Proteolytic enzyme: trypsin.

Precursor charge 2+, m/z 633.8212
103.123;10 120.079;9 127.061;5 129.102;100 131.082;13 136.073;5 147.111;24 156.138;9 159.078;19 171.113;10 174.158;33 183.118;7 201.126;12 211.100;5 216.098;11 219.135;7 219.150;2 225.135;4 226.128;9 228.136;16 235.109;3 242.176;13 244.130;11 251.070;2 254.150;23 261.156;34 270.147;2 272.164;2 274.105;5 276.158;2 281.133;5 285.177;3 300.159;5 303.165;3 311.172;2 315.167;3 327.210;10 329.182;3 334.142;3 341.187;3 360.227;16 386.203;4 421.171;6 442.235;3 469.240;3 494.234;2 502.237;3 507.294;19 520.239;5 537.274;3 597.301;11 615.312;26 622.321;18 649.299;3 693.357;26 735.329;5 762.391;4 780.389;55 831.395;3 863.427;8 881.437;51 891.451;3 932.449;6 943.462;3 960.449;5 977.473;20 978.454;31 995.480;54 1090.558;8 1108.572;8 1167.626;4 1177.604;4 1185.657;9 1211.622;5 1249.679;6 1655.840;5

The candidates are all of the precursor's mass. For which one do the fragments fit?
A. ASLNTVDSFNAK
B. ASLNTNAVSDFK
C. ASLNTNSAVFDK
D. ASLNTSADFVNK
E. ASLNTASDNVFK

It's D: ASLNTSADFVNK.

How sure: confident
Labelled peaks:
147.111  y1+
261.156  y2+
360.227  y3+
507.294  y4+
622.321  y5+
693.357  y6+
780.389  y7+
881.437  y8+
995.480  y9+
1108.572  y10+
159.078  b2+
272.164  b3+
386.203  b4+
129.102  y1-H2O+
244.130  y2-NH3+
863.427  y8-H2O+
977.473  y9-H2O+
978.454  y9-NH3+
1090.558  y10-H2O+
254.150  b3-H2O+
469.240  b5-H2O+
131.082  a2+
216.098  internal-NT
228.136  internal-LN
274.105  internal-SAD
311.172  internal-LNT-H2O
315.167  internal-SLN
329.182  internal-LNT
334.142  internal-ADF
421.171  internal-SADF
120.079  immonium F